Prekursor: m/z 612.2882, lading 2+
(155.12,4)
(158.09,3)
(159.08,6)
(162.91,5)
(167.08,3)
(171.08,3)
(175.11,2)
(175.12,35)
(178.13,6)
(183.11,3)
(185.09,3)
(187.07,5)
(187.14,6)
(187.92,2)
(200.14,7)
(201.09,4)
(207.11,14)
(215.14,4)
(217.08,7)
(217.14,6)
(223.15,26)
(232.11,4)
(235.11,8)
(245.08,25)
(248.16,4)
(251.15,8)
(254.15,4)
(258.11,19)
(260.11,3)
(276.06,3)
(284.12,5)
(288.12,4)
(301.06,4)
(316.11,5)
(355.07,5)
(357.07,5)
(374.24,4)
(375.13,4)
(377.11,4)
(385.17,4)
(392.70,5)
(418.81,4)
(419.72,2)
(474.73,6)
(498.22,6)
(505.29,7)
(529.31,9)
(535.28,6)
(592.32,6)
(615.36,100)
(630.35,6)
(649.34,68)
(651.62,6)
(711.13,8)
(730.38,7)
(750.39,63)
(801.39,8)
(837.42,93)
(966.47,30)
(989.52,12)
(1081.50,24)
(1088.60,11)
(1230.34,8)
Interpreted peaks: 158.09: y1-NH3, 159.08: int. TG, 175.12: y1, 187.07: int. AD, 200.14: int. AK, 217.08: int. ES, 245.08: int. DE, 258.11: b3, 316.11: int. ADE, 474.73: y9-H2O²⁺, 592.32: y5, 649.34: y6, 750.39: y7, 837.42: y8, 966.47: y9, 1081.50: y10
Sequences that fit:
  AADESTGSMAKR | confident
PTMs: none
Formula: C47H82N16O20S
Theoretical neutral mass: 1222.5612 Da
Matched intensity: 52%
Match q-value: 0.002
Termini: one end was not made by the enzyme
Order not shown by the fragments: S8-K11

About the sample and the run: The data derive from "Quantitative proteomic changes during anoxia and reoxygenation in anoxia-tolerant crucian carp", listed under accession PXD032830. Recorded for this sample: organism: Carassius carassius. The proteins had been digested by trypsin. The instrument in this experiment was Q Exactive.